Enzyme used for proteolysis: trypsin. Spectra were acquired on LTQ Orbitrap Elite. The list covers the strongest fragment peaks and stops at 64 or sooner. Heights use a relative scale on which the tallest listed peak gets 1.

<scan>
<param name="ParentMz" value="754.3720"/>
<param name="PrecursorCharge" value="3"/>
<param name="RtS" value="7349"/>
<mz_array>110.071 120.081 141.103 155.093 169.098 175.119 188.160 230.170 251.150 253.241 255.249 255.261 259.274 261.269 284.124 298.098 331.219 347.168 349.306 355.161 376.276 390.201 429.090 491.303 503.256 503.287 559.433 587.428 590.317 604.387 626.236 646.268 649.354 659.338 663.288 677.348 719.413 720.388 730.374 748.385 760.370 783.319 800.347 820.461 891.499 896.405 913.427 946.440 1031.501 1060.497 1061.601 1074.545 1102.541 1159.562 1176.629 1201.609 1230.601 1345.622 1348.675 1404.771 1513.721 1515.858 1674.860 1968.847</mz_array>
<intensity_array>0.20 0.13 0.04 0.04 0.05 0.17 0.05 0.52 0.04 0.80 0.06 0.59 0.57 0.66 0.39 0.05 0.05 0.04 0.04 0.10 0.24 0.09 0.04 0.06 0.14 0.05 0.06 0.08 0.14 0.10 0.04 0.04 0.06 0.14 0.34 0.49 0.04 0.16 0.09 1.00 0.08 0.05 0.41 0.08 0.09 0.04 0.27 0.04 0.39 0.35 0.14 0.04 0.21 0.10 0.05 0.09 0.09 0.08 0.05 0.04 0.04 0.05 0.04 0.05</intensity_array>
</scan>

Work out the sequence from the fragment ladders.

Precursor m/z 754.3720 at 3+ works out to 2260.094 Da neutral mass.

Starting from water plus a proton (19.018), the y series reads from the C-terminus:
y1 175.119: +156.101 = R
y3 347.168: +172.049 = a mass that would fit D + G
y? 503.256: +156.088 = a mass that would fit R, or G + V
y? 663.288: +160.032 = C(+57.02)
y? 800.347: +137.059 = H
y? 913.427: +113.080 = L/I
y? 1060.497: +147.070 = F
y? 1159.562: +99.065 = V
y? 1230.601: +71.039 = A
y? 1345.622: +115.021 = D
y? 1513.721: +168.099 = a mass that would fit A + P
The gap from the last y ion to the whole peptide (MH+) is 747.38, which corresponds to unidentified residues

b series from the N-terminal end, starting value H+ (1.007):
b1 390.201: +389.194 = C(+57.02) with the terminal +229.16
b2 503.287: +113.086 = L/I
b3 590.317: +87.030 = S
b4 677.348: +87.031 = S
b5 748.385: +71.037 = A
b? 1031.501: +283.116 = a mass that would fit P + W
b? 1102.541: +71.040 = A
b? 1201.609: +99.068 = V
b? 1348.675: +147.066 = F

Result: (+229.16)-C(+57.02)LSSA<gap 168.099>DAVFLHC(+57.02)<gap 156.088><gap 172.049>R, incomplete where a mass is shown. Each L may be isoleucine.

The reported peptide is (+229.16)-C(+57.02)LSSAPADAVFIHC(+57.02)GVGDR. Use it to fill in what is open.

The gap of 168.099 is PA, calculated 168.090.
The gap of 156.088 is GV, calculated 156.090.
The gap of 172.049 is GD, calculated 172.048.
Whole peptide: calculated 2260.093 Da, measured 2260.094.

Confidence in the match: 99%
Identified fragments: H immonium (110.071) | F immonium (120.081) | internal-AP-CO (141.103) | internal-AP (169.098) | y1 (175.119) | whole tag (230.170) | internal-IH (251.150) | internal-PAD (284.124) | internal-HC(+57.02) (298.098) | y3 (347.168) | internal-APAD (355.161) | b1 (390.201) | y5 (503.256) | b2 (503.287) | b3 (590.317) | a4 (649.354) | b4-H2O (659.338) | y6 (663.288) | b4 (677.348) | a5 (720.388) | b5-H2O (730.374) | b5 (748.385) | y7-NH3 (783.319) | y7 (800.347) | y8-NH3 (896.405) | y8 (913.427) | b8 (1031.501) | y9 (1060.497) | a9 (1074.545) | b9 (1102.541) | y10 (1159.562) | b10 (1201.609) | y11 (1230.601) | y12 (1345.622) | b11 (1348.675) | y14 (1513.721)